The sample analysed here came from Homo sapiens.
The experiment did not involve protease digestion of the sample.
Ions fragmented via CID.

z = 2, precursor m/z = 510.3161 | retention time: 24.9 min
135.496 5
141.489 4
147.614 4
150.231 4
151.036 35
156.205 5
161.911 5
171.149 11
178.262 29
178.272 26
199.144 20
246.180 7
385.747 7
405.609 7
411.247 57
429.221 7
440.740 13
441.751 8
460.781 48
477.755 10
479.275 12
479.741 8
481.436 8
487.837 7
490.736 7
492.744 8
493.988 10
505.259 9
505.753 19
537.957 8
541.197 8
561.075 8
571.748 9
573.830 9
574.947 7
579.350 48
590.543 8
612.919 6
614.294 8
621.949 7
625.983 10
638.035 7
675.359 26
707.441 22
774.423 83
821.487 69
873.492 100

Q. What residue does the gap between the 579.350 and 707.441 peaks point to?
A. The peaks are 128.091 apart, matching lysine (K) with residue mass 128.095.

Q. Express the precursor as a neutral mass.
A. The expression (m/z − 1.00728) × 2 evaluates to 1018.618 Da.

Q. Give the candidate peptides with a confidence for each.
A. {"VVNKTIFAK": "almost certain, 98%"}

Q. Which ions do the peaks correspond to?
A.
ion	m/z
a2	171.149
b2	199.144
y7^2+	411.247
y8^2+	460.781
y5	579.350
y6	707.441
y7	821.487

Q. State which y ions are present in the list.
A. y5, y6, y7 and y8.

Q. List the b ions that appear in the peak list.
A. b2.

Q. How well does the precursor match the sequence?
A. The m/z calculates to 510.3160, so the error is +0.1 ppm.

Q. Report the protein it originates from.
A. 26S proteasome non-ATPase regulatory subunit 12 (PSMD12, O00232), residues 397 to 405.